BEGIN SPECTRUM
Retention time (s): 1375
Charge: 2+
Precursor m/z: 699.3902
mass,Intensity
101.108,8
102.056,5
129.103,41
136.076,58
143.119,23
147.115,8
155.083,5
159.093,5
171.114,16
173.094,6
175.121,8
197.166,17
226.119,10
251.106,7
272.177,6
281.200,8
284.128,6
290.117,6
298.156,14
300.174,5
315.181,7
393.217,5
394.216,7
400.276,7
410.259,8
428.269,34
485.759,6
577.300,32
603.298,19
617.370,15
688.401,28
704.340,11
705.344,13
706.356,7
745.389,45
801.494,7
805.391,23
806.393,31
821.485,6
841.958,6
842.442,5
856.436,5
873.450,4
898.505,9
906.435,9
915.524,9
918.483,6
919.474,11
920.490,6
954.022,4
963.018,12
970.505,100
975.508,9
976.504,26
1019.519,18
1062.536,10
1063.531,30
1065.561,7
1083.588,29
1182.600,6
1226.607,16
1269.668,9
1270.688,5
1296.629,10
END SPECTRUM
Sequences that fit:
1) KWLPQPAPFGEK (99%)
Matched intensity: 39%
Protein match: CRISPR-associated protein, Cmr3 (DEACI_0432, A0A8S0Y4A1)
Residues: 238-249
Taxon: Acididesulfobacillus acetoxydans
Order not shown by the fragments: P6-A7, P8-E11
Annotation:
- 101.108: a1
- 102.056: Imm-E
- 129.103: y1-H2O
- 147.115: y1
- 159.093: Imm-W
- 298.156: b2-NH3
- 315.181: b2
- 400.276: a3
- 410.259: b3-H2O
- 428.269: b3
- 485.759: y9++
- 577.300: y5
- 745.389: y7
- 856.436: y8-NH3
- 873.450: y8
- 970.505: y9
- 1083.588: y10
- 1269.668: y11
Likely also present: AVYSGLTTPEMAR (2+, m/z 698.35): b2 171.114, y1 175.121, y5 603.298, y6 704.340, y7 805.391, y10 1062.536

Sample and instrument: Material from Acididesulfobacillus acetoxydans was analysed. Recorded for this sample: strain: DSM 29876; material: cells; medium: anoxic basal medium with glycerol and yeast extract; time: mid-exponential phase; treatment: sulfate as electron acceptor (20 mM sulfate). The proteins underwent trypsin digestion. The instrument in this experiment was Orbitrap Exploris 480; ions were fragmented by HCD.